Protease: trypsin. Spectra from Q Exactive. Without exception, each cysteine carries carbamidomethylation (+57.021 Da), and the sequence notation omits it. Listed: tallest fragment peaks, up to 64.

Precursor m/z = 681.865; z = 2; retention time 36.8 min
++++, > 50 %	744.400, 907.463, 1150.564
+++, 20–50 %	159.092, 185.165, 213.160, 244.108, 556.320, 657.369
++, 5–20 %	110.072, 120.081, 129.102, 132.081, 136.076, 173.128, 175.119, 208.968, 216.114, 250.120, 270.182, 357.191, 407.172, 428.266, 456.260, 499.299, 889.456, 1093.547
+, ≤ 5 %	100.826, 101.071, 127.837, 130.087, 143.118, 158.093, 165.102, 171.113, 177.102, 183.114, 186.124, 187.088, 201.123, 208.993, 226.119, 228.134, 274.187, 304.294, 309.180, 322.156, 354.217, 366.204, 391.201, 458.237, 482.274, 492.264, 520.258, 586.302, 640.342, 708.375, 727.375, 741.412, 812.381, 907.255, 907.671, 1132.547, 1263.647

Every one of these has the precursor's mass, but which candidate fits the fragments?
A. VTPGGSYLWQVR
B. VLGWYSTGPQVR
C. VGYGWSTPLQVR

The answer is VLGWYSTGPQVR, option B.

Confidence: 99%
Fragment assignments:
ion	m/z
immonium Q	101.071
immonium Y	136.076
int LG-CO	143.118
y1-NH3+	158.093
immonium W	159.092
int LG	171.113
y1+	175.119
a2+	185.165
b2+	213.160
int GW-CO	216.114
int PQ	226.119
int QV	228.134
int GW	244.108
b3+	270.182
y2+	274.187
int LGW	357.191
int GWY	407.172
a4+	428.266
b4+	456.260
y4-NH3+	482.274
y4+	499.299
int LGWY	520.258
y5+	556.320
y6-NH3+	640.342
y6+	657.369
y7-NH3+	727.375
y7+	744.400
y8-H2O+	889.456
y8+	907.463
y9+	1093.547
y10-H2O+	1132.547
y10+	1150.564
y11+	1263.647